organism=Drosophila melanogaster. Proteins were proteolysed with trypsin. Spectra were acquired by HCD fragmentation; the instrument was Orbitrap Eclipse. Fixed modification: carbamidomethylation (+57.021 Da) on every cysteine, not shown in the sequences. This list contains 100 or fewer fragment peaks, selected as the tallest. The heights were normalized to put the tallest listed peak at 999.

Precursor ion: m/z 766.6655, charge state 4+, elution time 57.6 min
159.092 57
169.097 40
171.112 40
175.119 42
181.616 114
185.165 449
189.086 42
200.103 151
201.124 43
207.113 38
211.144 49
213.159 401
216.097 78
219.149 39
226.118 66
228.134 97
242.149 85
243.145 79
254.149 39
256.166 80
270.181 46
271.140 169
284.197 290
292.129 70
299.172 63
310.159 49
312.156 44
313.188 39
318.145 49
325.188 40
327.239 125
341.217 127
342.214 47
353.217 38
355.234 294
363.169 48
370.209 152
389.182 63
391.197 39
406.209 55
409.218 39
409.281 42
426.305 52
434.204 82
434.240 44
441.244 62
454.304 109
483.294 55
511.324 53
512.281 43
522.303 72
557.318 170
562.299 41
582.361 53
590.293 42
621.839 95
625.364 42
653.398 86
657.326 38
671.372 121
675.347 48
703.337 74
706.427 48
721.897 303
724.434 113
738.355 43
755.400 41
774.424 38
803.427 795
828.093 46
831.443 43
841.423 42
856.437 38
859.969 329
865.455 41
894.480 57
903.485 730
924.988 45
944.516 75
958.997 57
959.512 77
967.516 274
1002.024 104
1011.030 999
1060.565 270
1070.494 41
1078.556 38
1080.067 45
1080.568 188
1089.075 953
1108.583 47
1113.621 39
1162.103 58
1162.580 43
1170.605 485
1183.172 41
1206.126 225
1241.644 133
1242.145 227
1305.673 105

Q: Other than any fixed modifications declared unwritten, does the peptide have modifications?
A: No, none to report.

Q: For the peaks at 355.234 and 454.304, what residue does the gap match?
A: Difference 99.070, in line with valine (V) (residue mass 99.068).

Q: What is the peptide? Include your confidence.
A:
1. VLAAVGAAAYGVSQSLYTVEGGHRAIIFSR (prob. 99%)

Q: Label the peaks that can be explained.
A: y1+ (175.119) | y3+ (409.218) | y4+ (522.303) | y6+ (706.427) | y10+ (1113.621) | y10++ (557.318) | y11++ (621.839) | y12++ (671.372) | y13++ (721.897) | y14++ (803.427) | y15++ (859.969) | y16++ (903.485) | y17++ (967.516) | y18++ (1011.030) | y19++ (1060.565) | y20++ (1089.075) | y21++ (1170.605) | y22++ (1206.126) | y23++ (1241.644) | y23+++ (828.093) | y25++ (1305.673) | b2+ (213.159) | b3+ (284.197) | b4+ (355.234) | b5+ (454.304) | b6+ (511.324) | b7+ (582.361) | b8+ (653.398) | b9+ (724.434) | b11+ (944.516) | y16-H2O++ (894.480) | y17-NH3++ (958.997) | y18-H2O++ (1002.024) | y20-H2O++ (1080.067) | y20-NH3++ (1080.568) | y21-NH3++ (1162.103) | a2+ (185.165) | a4+ (327.239) | a5+ (426.305) | AV internal (171.112) | GAA internal (200.103) | SL internal (201.124) | SQ internal (216.097) | AVG internal (228.134) | AAV internal (242.149) | LAA internal (256.166) | GAAA internal (271.140) | AYG internal (292.129) | AAVG internal (299.172) | AAYG internal (363.169) | AYGV internal (391.197) | y23++ iso1 (1242.145)

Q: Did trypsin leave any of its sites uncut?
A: 1, on the C-terminal side of R24.

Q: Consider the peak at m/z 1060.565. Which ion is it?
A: For m/z 1060.565, the assignment is y19++: the last 19 residues (VSQSLYTVEGGHRAIIFSR), charge 2+.

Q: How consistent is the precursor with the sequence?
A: Error in ppm: +0.9 (calculated m/z 766.6648).